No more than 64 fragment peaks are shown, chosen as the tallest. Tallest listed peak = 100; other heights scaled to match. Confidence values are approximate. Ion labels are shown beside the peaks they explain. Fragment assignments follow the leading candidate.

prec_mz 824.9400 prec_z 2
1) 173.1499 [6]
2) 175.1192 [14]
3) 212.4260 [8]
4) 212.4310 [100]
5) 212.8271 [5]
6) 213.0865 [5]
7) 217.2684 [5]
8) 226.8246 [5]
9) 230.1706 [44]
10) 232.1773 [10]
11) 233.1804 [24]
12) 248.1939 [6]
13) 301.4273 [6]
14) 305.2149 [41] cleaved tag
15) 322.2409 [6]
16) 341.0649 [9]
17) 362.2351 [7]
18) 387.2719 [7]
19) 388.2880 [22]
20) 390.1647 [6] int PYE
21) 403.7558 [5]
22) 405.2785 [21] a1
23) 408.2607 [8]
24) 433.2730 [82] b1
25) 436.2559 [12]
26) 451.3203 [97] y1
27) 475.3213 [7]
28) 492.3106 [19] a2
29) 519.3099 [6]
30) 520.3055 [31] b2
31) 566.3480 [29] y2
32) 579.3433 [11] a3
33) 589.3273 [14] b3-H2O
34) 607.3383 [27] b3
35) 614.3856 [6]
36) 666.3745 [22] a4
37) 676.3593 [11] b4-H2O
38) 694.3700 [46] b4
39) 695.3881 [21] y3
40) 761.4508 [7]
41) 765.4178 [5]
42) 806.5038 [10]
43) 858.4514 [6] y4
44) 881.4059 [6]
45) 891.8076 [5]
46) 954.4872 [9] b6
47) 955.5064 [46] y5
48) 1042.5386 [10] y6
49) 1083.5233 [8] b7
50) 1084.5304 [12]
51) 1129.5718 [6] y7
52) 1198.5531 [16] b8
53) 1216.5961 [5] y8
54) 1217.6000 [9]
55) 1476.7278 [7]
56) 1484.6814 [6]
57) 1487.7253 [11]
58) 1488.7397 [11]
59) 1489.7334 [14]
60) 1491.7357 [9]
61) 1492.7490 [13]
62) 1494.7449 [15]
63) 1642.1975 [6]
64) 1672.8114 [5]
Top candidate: (tmtpro)-QSSSPYEDK(tmtpro) (confidence 99%)
Chemical formula: C59[13C]14H115N13[15N]4O25; Calculated mass: 1647.8601 Da; Error: +3.2 ppm; Share of listed intensity explained: 55%; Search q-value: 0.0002

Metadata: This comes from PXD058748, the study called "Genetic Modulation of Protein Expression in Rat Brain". The analysed material came from Rattus norvegicus. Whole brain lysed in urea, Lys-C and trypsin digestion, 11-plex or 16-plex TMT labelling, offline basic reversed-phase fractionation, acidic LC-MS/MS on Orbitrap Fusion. Proteins were cut into peptides with trypsin. Fragmentation by HCD; spectra measured on Orbitrap Fusion.